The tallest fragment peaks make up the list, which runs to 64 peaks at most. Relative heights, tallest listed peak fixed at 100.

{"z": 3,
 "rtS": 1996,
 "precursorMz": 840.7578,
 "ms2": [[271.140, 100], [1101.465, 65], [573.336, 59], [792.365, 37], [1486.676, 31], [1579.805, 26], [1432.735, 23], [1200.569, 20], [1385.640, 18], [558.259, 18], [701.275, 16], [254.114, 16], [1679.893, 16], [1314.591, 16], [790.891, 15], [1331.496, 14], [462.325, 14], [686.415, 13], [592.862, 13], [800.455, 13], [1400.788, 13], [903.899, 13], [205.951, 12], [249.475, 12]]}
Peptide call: NGVISQENVFDTSESLNLPSNKK 0.90
Formula: C107H174N30O40; Monoisotopic mass: 2519.2504 Da; Explained intensity: 42%; Bond coverage: 6 of 22; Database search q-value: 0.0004; Stretches of unproven order: N1-V3, I4-V9, D11-L16, P19-K23
Assigned peaks:
| m/z | ion |
|---|---|
| 254.114 | b3-NH3 |
| 271.140 | b3 |
| 573.336 | y5 |
| 686.415 | y6 |
| 800.455 | y7 |
| 1432.735 | y13 |
| 1579.805 | y14 |

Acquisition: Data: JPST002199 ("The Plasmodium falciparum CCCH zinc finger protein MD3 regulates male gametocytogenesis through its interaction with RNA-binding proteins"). The protease used was trypsin. The method of fragmentation was HCD.